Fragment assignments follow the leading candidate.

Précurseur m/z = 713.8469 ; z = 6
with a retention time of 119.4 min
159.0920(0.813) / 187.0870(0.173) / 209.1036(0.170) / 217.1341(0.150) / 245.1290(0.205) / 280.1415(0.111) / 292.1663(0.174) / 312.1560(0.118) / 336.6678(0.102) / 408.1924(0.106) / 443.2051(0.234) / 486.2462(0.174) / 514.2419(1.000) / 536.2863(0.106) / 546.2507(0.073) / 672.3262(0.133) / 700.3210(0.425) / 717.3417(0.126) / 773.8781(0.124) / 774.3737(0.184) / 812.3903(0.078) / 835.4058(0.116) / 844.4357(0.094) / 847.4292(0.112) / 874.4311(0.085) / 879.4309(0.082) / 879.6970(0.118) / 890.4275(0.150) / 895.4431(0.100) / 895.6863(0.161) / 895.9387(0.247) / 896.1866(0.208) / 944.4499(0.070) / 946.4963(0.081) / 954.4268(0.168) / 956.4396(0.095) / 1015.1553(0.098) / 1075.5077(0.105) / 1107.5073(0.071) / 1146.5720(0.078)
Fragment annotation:
954.4268  y8
546.2507  y9++
835.4058  y21+++
1015.1553  y26+++
209.1036  b2
280.1415  b3
443.2051  b4
514.2419  b5
700.3210  b6
944.4499  b8
1107.5073  b9
773.8781  b13++
890.4275  y8-CH4SO
879.4309  b15-NH3++
486.2462  a5
672.3262  a6
217.1341  int PF-CO
245.1290  int PF
292.1663  int YK
312.1560  int PVD
408.1924  int PFY
536.2863  int PFYK
159.0920  W immonium
774.3737  b13++ isotope
Match: HAAYAWPFYKPVDVEALGLHDYC(cam)DIIK(me)HPM(ox)DM(ox)STIK
Est. probability: 0.85
Precursor mass error: -1.1 ppm; Explained intensity: 72%; Cleavages seen: 12 of 35; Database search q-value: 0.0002

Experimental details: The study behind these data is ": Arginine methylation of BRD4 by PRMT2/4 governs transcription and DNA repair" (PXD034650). The sample material stems from Homo sapiens. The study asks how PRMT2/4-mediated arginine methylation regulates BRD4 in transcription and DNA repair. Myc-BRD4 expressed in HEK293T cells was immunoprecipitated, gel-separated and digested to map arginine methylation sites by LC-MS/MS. Sample details: strain: HEK293T; material: Myc-BRD4 immunoprecipitate gel band; genotype: overexpression of Myc-BRD4. Proteins were cut into peptides with trypsin. The instrument was Orbitrap Fusion Lumos, and the fragmentation method was HCD.